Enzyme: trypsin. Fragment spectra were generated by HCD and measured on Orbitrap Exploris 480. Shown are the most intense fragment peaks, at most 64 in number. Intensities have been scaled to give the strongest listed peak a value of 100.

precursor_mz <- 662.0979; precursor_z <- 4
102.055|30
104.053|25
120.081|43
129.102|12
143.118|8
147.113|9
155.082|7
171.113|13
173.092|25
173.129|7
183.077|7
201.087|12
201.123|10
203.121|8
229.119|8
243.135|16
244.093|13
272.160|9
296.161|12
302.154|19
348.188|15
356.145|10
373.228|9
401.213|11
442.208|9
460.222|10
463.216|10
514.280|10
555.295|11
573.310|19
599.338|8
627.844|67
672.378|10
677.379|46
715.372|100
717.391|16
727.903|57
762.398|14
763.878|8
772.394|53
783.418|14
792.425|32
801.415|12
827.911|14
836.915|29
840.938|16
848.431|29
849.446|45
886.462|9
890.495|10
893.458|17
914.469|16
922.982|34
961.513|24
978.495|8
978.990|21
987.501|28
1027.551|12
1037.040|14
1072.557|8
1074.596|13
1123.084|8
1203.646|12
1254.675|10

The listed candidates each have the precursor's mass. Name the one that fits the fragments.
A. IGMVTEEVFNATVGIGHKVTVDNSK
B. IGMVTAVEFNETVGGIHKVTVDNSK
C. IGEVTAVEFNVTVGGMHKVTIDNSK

B fits best. Matching the b and y ions to the spectrum gives 17 for A, 25 for B and 4 for C.

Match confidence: 0.99
Marked peaks:
  102.055 imm(E)
  104.053 imm(M)
  120.081 imm(F)
  129.102 y1-H2O
  143.118 a2
  147.113 y1
  155.082 int(TA-H2O)
  171.113 b2
  173.092 int(TA)
  173.129 int(VT-CO)
  201.123 int(VT)
  229.119 int(VE)
  244.093 int(NE)
  272.160 int(VTA)
  302.154 b3
  348.188 y3
  463.216 y4
  514.280 y9^2+
  555.295 b6-H2O
  573.310 b6
  599.338 y11^2+
  627.844 y12^2+
  672.378 b7
  677.379 y13^2+
  715.372 y20^3+
  727.903 y14^2+
  762.398 y7
  792.425 y15^2+
  801.415 b8
  840.938 y16-NH3^2+
  849.446 y16^2+
  890.495 y8
  914.469 y17-NH3^2+
  922.982 y17^2+
  978.495 y18-H2O^2+
  978.990 y18-NH3^2+
  987.501 y18^2+
  1027.551 y9
  1037.040 y19^2+
  1072.557 y20^2+
  1123.084 y21^2+
  1254.675 y12
Likely interfering peptide: EALENPEELLMNNDVKK [z=3] - b2 201.087, y6 717.391, y7 848.431, y8 961.513, y9 1074.596, y10 1203.646